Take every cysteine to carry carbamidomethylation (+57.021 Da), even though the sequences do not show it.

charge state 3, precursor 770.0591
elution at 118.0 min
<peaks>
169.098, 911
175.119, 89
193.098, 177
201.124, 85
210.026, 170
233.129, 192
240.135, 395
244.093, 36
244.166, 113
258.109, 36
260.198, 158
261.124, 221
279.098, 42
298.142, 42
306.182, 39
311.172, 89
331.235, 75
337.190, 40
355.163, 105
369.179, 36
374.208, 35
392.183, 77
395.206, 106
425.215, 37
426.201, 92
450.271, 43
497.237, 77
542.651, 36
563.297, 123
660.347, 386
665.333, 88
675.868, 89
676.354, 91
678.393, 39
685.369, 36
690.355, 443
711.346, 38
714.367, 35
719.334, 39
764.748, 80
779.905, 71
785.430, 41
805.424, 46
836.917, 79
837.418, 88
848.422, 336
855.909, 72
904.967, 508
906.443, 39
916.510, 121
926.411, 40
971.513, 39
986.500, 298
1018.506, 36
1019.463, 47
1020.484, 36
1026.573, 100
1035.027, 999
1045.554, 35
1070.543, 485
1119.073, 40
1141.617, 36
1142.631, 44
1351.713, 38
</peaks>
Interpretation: APAPYLSEELRQELCGYALK 99%
Calculated mass: 2307.1569 Da
Share of listed intensity explained: 62%
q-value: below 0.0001
Observed mass: 2307.155 Da
Explained peaks: 1035.03 -> y17(2+); 169.10 -> b2; 904.97 -> y15(2+); 1070.54 -> y18(2+); 690.36 -> y17(3+); 240.14 -> b3; 848.42 -> y14(2+); 986.50 -> y16(2+); 261.12 -> PY internal; 233.13 -> PY-CO internal; 260.20 -> y2; 675.87 -> y11(2+); 201.12 -> LS internal; 331.24 -> y3; 337.19 -> b4; 1119.07 -> y19(2+); 711.35 -> y6; 258.11 -> QE internal; 374.21 -> PYL internal

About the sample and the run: Enzymatic digestion was performed using trypsin. MS instrument: Q Exactive.